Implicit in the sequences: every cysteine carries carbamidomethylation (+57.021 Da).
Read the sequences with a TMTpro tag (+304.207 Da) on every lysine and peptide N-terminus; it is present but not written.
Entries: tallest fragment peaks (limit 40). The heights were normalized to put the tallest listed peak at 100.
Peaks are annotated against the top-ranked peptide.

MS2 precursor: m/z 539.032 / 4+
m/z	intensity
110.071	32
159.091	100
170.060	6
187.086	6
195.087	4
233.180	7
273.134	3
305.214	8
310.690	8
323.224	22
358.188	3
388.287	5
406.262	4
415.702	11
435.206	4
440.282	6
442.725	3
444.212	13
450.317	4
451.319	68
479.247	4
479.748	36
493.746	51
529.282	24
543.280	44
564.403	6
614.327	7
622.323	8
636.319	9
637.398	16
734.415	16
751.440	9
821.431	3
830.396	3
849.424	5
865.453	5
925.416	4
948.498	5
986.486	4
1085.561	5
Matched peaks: 451.319 y1, 637.398 y2, 751.440 y3, 358.188 b4^2, 830.396 b5, 415.702 b5^2, 444.212 b6^2, 986.486 b7, 493.746 b7^2, 1085.561 b8, 543.280 b8^2, 636.319 b9^2, 310.690 y2-NH3^2, 734.415 y3-NH3, 865.453 y4-NH3, 435.206 b6-H2O^2, 110.071 imm H, 159.091 imm W, 305.214 whole tag
Candidate peptides:
1. HGTDDGVVWMNWK | 99%
Mods: only the fixed ones
Calculated monoisotopic mass: 2152.1021 Da
Matched intensity: 71%
Protein: Fibrinogen beta chain (FGB, P02675)
Organism: Homo sapiens

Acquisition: Biological source: Homo sapiens. Digestion protease: trypsin. Acquisition: HCD on Orbitrap Exploris 480.